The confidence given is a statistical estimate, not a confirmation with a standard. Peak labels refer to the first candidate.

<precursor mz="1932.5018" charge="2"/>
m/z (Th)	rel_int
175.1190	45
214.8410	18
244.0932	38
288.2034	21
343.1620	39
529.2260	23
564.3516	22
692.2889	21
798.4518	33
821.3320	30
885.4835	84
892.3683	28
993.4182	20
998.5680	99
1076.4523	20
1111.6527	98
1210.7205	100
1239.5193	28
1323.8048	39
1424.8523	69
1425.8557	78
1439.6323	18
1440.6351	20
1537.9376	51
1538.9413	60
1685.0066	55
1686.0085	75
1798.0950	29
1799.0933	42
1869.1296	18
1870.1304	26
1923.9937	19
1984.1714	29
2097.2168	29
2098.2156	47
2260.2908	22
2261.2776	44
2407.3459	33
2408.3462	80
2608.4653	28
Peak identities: 1210.7205 -> y10; 998.5680 -> y8; 1111.6527 -> y9; 885.4835 -> y7; 2408.3462 -> y20 M+1; 1425.8557 -> y12 M+1; 1686.0085 -> y14 M+1; 1424.8523 -> y12; 1538.9413 -> y13 M+1; 1685.0066 -> y14; 1537.9376 -> y13; 2098.2156 -> y18 M+1; 175.1190 -> y1; 2261.2776 -> y19 M+1; 1799.0933 -> y15 M+1; 343.1620 -> b3; 1323.8048 -> y11; 244.0932 -> b2; 798.4518 -> y6; 2407.3459 -> y20; 821.3320 -> b7; 1798.0950 -> y15; 2097.2168 -> y18; 892.3683 -> b8; 1239.5193 -> b11-H2O; 1870.1304 -> y16 M+1; 529.2260 -> b5; 2260.2908 -> y19; 564.3516 -> y4; 288.2034 -> y2; 692.2889 -> b6; 993.4182 -> b9; 1076.4523 -> b10-H2O; 1440.6351 -> b13-H2O M+1; 1923.9937 -> parent-NH3++; 1869.1296 -> y16; 1439.6323 -> b13-H2O
Proposed peptide: NEVADYEATTYSIFYNNALFLTIVILSSFYILR [secure, 99%]
Monoisotopic mass: 3862.9709 Da
Precursor error: +4.7 ppm
Share of listed intensity explained: 96%
Protein: Translocon-associated protein subunit gamma (100101160, Q2F5K1)
Location: 124-156
Organism: Bombyx mori
Observed mass: 3862.989 Da

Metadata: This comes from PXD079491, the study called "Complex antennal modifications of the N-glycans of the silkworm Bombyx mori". The sample was obtained from Bombyx mori. The protein sample was treated with trypsin for digestion. Mass spectrometer: Q Exactive HF. Fragmentation method: HCD.